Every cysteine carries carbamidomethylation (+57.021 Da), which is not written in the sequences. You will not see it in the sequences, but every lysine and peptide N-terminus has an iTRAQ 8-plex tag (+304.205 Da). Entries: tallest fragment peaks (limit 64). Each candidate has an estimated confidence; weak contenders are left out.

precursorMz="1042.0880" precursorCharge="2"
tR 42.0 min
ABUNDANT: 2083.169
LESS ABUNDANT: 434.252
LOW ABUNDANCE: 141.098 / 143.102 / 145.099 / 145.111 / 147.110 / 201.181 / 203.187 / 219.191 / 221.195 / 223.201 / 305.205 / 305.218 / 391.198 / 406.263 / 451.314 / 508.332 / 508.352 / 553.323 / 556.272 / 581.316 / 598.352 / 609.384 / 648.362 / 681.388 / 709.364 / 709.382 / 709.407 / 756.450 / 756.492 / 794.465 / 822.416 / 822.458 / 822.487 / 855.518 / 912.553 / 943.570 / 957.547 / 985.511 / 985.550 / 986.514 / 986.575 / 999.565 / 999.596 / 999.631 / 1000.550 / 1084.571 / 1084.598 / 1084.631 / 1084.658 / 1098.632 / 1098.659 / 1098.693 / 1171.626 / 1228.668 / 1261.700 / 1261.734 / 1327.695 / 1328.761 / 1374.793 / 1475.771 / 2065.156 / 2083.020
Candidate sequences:
* EFQLYVSGVFTGK (0.99)
Mods: only the fixed ones | Precursor mass error: +0.2 ppm | Bonds covered: 12 of 12 | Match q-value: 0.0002 | Source protein: Cysteine proteinase (Ahy_B06g085984, A0A444YW80) | Residues: 280-292 | Order not shown by the fragments: none
Assigned peaks:
ion	m/z
y1	451.314
y2	508.332
y3	609.384
y4	756.450
y5	855.518
y6	912.553
y7	999.565
y8	1098.659
y9	1261.700
y10	1374.793
b1	434.252
b2	581.316
b3	709.382
b4	822.458
b5	985.511
b6	1084.598
b7	1171.626
b8	1228.668
b9	1327.695
a1	406.263
a2	553.323
a3	681.388
a4	794.465

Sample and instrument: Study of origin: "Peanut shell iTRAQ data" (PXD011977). The sample derives from Arachis hypogaea. Recorded for this sample: run type: fraction series; material: shell; extract: high-pH reversed-phase peptide fraction; itraq channels: mixed treatment conditions. Peptides were produced with trypsin as the protease. Data were collected on TripleTOF 5600.